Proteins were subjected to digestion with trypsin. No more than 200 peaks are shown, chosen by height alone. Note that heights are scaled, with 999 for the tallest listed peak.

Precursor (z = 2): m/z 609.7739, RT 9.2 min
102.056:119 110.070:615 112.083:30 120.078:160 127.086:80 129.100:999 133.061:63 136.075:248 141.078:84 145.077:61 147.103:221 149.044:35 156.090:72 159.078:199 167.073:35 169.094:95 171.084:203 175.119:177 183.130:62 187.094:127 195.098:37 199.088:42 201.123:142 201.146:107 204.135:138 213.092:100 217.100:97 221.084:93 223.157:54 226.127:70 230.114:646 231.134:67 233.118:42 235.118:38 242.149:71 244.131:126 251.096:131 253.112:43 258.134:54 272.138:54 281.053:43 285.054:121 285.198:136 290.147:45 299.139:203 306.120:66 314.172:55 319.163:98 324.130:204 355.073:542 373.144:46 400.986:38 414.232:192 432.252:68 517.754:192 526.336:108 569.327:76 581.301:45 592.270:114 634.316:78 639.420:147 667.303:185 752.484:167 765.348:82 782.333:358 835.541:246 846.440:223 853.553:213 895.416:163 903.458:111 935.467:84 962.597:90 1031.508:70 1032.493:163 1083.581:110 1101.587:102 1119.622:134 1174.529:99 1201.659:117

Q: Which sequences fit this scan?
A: GEHIN(+0.98)FTEDR (prob. 0.99)

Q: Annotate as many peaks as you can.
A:
y1+ 175.119
y2+ 290.147
y5+ 667.303
y6+ 782.333
y7+ 895.416
y8+ 1032.493
b3+ 324.130
y2-H2O+ 272.138
b3-H2O+ 306.120
a2+ 159.078
Imm-E 102.056
Imm-H 110.070
Imm-F 120.078

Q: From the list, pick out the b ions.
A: b3.